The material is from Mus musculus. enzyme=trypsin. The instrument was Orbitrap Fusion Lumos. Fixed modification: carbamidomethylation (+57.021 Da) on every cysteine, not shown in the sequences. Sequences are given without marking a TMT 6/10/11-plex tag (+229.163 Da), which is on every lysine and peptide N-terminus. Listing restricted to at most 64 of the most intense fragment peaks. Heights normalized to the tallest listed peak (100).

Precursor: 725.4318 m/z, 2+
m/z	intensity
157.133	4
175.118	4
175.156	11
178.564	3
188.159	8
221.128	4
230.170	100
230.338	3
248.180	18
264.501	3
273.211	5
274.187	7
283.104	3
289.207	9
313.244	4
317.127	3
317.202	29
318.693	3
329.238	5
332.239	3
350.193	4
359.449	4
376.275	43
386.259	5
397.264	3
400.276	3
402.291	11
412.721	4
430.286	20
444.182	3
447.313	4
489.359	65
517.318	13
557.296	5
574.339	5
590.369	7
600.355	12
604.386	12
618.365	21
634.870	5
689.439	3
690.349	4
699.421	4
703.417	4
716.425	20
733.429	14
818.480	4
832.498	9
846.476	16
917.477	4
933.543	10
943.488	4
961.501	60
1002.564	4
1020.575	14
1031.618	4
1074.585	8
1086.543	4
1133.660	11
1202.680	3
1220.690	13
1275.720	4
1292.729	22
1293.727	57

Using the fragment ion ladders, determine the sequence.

In neutral form, the 2+ precursor at m/z 725.4318 has a mass of 1448.849 Da.

Reading from the C-terminal end, the y series starts at water plus a proton (19.018):
y1 376.275: +357.257 = K(+229.16)
y2 489.359: +113.084 = L/I
y3 604.386: +115.027 = D
y4 733.429: +129.043 = E
y5 832.498: +99.069 = V
y6 933.543: +101.045 = T
y7 1020.575: +87.032 = S
y8 1133.660: +113.085 = L/I
Subtracting the last y ion from MH+: 316.20 = S with the terminal +229.16

From the N-terminus, the b series, with one proton (1.007) as its origin:
b1 317.202: +316.195 = S with the terminal +229.16
b2 430.286: +113.084 = L/I
b3 517.318: +87.032 = S
b4 618.365: +101.047 = T
b6 846.476: +228.111 = a gap that may be D + L/I, or E + V, or M + P (this step gives no order)
b7 961.501: +115.025 = D
b8 1074.585: +113.084 = L/I
Beyond the last b ion, up to the whole peptide (MH+, less water): 357.26 = K(+229.16)

The peptide assignment is SLSTVEDLK, for which the calculated mass is 1448.849 Da. The ladders do not distinguish L from I.

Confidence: very high
Peaks accounted for:
  230.170 cleaved tag
  289.207 a1
  317.202 b1
  376.275 y1
  402.291 a2
  430.286 b2
  489.359 y2
  517.318 b3
  590.369 a4
  600.355 b4-H2O
  604.386 y3
  618.365 b4
  699.421 b5-H2O
  716.425 precursor-H2O++
  733.429 y4
  818.480 a6
  832.498 y5
  846.476 b6
  933.543 y6
  943.488 b7-H2O
  961.501 b7
  1002.564 y7-H2O
  1020.575 y7
  1074.585 b8
  1133.660 y8